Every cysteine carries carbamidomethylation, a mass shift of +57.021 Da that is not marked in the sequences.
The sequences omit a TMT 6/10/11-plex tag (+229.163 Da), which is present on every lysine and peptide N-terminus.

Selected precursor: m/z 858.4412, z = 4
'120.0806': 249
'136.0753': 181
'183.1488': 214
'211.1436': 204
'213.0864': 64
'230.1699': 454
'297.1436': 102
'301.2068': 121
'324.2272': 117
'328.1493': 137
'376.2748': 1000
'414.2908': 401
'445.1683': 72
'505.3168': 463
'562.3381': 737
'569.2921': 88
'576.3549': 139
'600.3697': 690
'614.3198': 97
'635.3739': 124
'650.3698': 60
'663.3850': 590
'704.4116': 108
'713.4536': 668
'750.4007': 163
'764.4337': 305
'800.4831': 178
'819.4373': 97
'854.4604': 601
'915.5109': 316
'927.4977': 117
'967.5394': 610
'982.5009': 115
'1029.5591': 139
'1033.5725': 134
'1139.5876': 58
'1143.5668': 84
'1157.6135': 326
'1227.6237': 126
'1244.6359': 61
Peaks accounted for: 376.2748 y_1 +K, 505.3168 y_2 +E, 562.3381 y_3 +G, 663.3850 y_4 +T, 764.4337 y_5 +T, 927.4977 y_6 +Y, 1143.5668 y_8 +TD, 301.2068 b_1 +A, 414.2908 b_2 +L, 600.3697 b_3 +W, 713.4536 b_4 +L, 800.4831 b_5 +S, 915.5109 b_6 +D, 1029.5591 b_7 +N, 1157.6135 b_8 +Q, 1244.6359 b_9 +S, 1227.6237 b_9-NH3, 183.1488 PL-CO internal, 211.1436 PL internal, 324.2272 PLL internal, 445.1683 SDNQ internal, 120.0806 imm(F), 136.0753 imm(Y), 230.1699 cleaved tag
Match: ALWLSDNQSQPLLTFQTDTDYTTGEK
Match probability: 99%
Modifications: only the fixed ones
Calculated mass: 3429.7346 Da
Precursor error: +0.3 ppm
Matched intensity: 74%
Organism: Homo sapiens
Order not shown by the fragments: Q10-D18, T19-D20

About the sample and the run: Origin (species): Homo sapiens. Sample details: strain: hiPSC-derived retinal pigment epithelium (from IMR-90 fibroblast iPSCs); material: cells. The digestion used trypsin. The experiment used Q Exactive as its mass spectrometer. Fragment m/z values are singly charged equivalents where a charge could be assigned, and as recorded otherwise.